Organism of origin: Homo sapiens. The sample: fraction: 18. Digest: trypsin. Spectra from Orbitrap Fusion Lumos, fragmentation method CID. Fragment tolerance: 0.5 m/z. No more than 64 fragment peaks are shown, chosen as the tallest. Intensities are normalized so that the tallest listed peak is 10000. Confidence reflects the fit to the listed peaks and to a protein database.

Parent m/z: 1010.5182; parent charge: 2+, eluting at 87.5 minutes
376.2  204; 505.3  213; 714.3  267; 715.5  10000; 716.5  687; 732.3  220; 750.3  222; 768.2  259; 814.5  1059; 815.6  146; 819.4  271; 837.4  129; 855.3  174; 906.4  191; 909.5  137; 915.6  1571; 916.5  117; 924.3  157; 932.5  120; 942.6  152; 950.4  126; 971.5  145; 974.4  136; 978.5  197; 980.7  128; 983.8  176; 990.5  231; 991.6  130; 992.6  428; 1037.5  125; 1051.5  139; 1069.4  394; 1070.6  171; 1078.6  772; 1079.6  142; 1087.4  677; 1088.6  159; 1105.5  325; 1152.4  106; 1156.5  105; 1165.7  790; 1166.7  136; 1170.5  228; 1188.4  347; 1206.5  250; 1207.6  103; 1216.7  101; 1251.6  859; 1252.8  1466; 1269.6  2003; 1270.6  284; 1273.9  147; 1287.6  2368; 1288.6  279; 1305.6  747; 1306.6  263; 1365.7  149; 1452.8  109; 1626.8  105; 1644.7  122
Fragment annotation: 376.2 y1 | 505.3 y2 | 715.5 y4 | 716.5 y4 M+1 | 750.3 b7-H2O | 768.2 b7 | 814.5 y5 | 815.6 y5 M+1 | 855.3 b8 | 915.6 y6 | 916.5 y6 M+1 | 1078.6 y7 | 1079.6 y7 M+1 | 1087.4 b10-H2O | 1088.6 b10-H2O M+1 | 1105.5 b10 | 1165.7 y8 | 1166.7 y8 M+1 | 1188.4 b11-H2O | 1206.5 b11 | 1207.6 b11 M+1 | 1252.8 y9 | 1287.6 b12-H2O | 1305.6 b12 | 1306.6 b12 M+1 | 1644.7 b15
Suggested sequence: TTYDSSLSSYTVPLEK(tmt) [0.99]
Mods: a TMT 6/10/11-plex tag on K16
Molecular formula: C87[13C]4H143N18[15N]O32
Matched intensity: 73%
Protein's organism: Homo sapiens
Measured neutral mass: 2019.022 Da
Residues whose order the peaks leave open: T1-L7, P13-L14